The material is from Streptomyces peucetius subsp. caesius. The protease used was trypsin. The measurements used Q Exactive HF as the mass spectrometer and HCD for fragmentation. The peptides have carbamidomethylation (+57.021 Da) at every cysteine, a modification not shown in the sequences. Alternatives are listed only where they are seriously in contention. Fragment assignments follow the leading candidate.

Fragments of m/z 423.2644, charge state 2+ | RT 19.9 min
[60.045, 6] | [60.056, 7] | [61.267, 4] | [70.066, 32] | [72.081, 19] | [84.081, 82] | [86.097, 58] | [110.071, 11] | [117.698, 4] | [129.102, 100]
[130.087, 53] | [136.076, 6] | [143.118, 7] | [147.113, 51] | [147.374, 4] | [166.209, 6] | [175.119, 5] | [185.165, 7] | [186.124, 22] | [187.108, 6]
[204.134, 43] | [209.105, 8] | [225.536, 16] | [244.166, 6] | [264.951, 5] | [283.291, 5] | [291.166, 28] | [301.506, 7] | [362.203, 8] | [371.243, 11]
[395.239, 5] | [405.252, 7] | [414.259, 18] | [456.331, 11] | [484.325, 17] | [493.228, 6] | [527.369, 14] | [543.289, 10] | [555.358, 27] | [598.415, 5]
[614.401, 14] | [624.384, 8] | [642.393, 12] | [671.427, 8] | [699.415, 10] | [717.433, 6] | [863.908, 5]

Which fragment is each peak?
{"147.113": "y1 +K", "204.134": "y2 +G", "291.166": "y3 +S", "362.203": "y4 +A", "371.243": "b3 +RIT", "484.325": "b4 +I", "555.358": "b5 +A", "642.393": "b6 +S", "699.415": "b7 +G", "129.102": "y1-H2O", "130.087": "y1-NH3", "186.124": "y2-H2O", "187.108": "y2-NH3", "624.384": "b6-H2O", "456.331": "a4", "527.369": "a5", "614.401": "a6", "414.259": "prec-H2O^2+", "60.045": "immonium S", "84.081": "immonium K-NH3", "86.097": "immonium L/I"}

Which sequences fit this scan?
RITIASGK (high)